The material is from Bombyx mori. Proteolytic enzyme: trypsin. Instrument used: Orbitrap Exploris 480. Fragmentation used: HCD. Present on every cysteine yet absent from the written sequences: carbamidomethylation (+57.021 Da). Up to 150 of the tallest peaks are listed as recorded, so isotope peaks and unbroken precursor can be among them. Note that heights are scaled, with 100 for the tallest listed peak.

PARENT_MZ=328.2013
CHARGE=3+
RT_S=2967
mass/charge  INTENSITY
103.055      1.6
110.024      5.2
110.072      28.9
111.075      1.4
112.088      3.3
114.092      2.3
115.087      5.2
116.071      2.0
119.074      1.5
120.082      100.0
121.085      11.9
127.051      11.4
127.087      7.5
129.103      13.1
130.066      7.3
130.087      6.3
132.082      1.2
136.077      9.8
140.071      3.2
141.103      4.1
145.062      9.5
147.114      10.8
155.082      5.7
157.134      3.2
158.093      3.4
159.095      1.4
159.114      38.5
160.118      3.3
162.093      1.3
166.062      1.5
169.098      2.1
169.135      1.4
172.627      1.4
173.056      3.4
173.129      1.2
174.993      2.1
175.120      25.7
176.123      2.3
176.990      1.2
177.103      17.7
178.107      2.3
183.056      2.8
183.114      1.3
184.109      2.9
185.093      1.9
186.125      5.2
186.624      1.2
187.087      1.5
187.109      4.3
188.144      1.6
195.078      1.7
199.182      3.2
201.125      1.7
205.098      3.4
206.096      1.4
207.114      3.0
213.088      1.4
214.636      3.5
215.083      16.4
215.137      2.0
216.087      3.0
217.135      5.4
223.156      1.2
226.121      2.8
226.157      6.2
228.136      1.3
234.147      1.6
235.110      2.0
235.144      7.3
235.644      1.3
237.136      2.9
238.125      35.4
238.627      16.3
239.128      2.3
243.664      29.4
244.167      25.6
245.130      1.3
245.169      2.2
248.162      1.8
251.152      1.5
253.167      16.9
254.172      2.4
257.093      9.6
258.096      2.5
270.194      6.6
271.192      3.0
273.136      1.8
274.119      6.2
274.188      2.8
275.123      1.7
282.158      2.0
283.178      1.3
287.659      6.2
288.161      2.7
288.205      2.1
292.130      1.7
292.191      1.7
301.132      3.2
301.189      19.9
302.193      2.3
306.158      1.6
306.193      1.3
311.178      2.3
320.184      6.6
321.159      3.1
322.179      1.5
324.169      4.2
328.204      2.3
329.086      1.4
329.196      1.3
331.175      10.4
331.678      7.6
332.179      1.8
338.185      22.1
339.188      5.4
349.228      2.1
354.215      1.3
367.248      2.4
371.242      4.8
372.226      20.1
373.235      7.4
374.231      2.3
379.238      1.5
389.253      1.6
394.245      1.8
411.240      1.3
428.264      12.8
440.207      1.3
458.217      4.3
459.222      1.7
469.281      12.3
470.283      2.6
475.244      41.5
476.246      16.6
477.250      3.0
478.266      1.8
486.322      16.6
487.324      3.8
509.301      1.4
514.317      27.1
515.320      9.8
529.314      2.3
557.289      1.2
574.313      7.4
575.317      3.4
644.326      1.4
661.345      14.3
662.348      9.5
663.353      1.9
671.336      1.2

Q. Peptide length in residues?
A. It has 9 residues.

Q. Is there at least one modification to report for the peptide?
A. No, none to report.

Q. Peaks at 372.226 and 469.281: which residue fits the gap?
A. They sit 97.055 apart, and that matches proline (P) (residue mass 97.053).

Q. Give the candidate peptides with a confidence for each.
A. LRPFPAGPK 0.99

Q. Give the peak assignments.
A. y1 147.114, y3 301.189, y4 372.226, y5 469.281, y5++ 235.144, b2 270.194, b3 367.248, b4 514.317, b5++ 306.193, y1-H2O 129.103, y1-NH3 130.087, y2-H2O 226.157, y3-H2O 283.178, y4-H2O 354.215, b2-NH3 253.167, b2-NH3++ 127.087, b3-H2O++ 175.120, a4 486.322, precursor+++ 328.204, PAG internal 226.121, imm R-NH3 112.088, imm F 120.082, imm F M+1 121.085, y5++ M+1 235.644, b2-NH3 M+1 254.172, y3 M+1 302.193, y5 M+1 470.283, a4 M+1 487.324, b4 M+1 515.320